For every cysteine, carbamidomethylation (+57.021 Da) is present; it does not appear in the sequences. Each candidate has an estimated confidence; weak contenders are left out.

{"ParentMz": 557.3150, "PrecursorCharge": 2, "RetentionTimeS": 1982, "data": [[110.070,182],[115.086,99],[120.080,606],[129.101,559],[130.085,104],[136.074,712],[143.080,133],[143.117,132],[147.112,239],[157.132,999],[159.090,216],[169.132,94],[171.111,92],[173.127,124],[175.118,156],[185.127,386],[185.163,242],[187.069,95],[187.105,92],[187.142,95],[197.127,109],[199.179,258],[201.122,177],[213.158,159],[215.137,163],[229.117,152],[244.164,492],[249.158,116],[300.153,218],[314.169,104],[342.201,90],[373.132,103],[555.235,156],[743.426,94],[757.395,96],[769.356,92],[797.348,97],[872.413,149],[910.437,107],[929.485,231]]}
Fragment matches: y1 +K at 147.112, y2 +P at 244.164, y7 at 743.426, y9 +DA at 929.485, b2 +AL at 185.127, b3 +D at 300.153, y1-H2O at 129.101, y1-NH3 at 130.085, a2 at 157.132, internal DAAD at 373.132
Ranked matches:
1) ALDAADISIPK - 99%
Modifications: none
Chemical formula: C49H84N12O17
Monoisotopic mass: 1112.6077 Da
Mass error: +6.9 ppm
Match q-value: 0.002
Precursor neutral mass: 1112.615 Da
Stretches of unproven order: A1-L2, A5-I9

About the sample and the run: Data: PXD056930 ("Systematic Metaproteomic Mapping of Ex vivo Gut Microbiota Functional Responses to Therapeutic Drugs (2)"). Sample conditions: organism: human gut metagenome; material: feces (ex vivo cultured gut microbiota). The sample was digested using trypsin. MS/MS on Orbitrap Exploris 480, fragmentation by HCD.